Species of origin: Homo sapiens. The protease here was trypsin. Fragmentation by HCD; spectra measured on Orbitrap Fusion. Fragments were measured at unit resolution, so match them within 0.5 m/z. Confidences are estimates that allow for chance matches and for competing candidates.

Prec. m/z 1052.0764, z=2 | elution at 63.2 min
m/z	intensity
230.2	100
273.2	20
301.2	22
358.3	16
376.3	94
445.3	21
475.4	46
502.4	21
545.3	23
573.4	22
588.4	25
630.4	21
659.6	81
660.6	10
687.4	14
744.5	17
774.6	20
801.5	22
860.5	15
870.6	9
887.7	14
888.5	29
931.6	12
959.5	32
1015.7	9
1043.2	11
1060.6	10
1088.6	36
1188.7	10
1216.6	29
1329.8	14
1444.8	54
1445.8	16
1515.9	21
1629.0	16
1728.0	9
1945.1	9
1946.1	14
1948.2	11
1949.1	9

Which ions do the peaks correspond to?
m/z 376.3: y1
m/z 475.4: y2
m/z 588.4: y3
m/z 659.6: y4
m/z 774.6: y5
m/z 887.7: y6
m/z 1015.7: y7
m/z 301.2: b1
m/z 358.3: b2
m/z 445.3: b3
m/z 502.4: b4
m/z 573.4: b5
m/z 630.4: b6
m/z 687.4: b7
m/z 744.5: b8
m/z 801.5: b9
m/z 888.5: b10
m/z 959.5: b11
m/z 1088.6: b12
m/z 1216.6: b13
m/z 1329.8: b14
m/z 1444.8: b15
m/z 1515.9: b16
m/z 1629.0: b17
m/z 1728.0: b18
m/z 273.2: a1
m/z 860.5: a10
m/z 1060.6: a12
m/z 1188.7: a13
m/z 870.6: y6-NH3 or b10-H2O
m/z 1043.2: prec-H2O++
m/z 660.6: y4 M+1
m/z 1445.8: b15 M+1

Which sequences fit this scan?
#1 (tmt)-AGSGAGGGGSAEQLDALVK(tmt) 99%

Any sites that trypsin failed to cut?
No.

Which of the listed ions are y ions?
y1, y2, y3, y4, y5, y6 and y7.

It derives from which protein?
Glutaredoxin-related protein 5, mitochondrial (GLRX5, Q86SX6), residues 32 to 50.